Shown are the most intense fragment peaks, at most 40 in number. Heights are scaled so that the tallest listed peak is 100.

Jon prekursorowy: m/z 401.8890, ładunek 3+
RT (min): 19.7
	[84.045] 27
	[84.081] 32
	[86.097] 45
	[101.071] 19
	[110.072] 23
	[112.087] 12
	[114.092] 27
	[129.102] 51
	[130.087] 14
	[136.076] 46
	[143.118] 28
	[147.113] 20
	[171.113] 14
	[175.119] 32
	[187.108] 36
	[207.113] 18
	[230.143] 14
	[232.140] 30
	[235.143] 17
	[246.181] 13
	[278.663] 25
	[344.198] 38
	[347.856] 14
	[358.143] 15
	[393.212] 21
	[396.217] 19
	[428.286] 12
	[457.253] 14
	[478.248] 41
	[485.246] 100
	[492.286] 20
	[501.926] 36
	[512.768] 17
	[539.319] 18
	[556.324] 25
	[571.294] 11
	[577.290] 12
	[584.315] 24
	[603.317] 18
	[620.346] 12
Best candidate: AREAGVQVM[Oxidation]VK
Match confidence: 99%
Calculated mass: 1202.6441 Da
Precursor error: +0.9 ppm
Share of listed intensity explained: 45%
Measured neutral mass: 1202.645 Da
Ion assignments:
mz,ion
84.045,imm E-H2O
84.081,imm K-NH3
101.071,imm Q
112.087,imm R-NH3
129.102,y1-H2O
130.087,y1-NH3
147.113,y1
246.181,y2
393.212,y3
396.217,precursor-NH3³⁺
428.286,y4-CH4SO
457.253,a5
485.246,b5
492.286,y4
556.324,a6
584.315,b6
603.317,y5-NH3
620.346,y5

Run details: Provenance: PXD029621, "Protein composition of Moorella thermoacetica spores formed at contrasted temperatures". Biological source: Moorella thermoacetica ATCC 39073. Sample details: strain: ATCC 39073; material: spores; treatment: sporulation at 55 °C; medium: meat liver agar; extract: total spore protein extract. Proteins were digested with trypsin. MS/MS on Exactive Plus, fragmentation by HCD.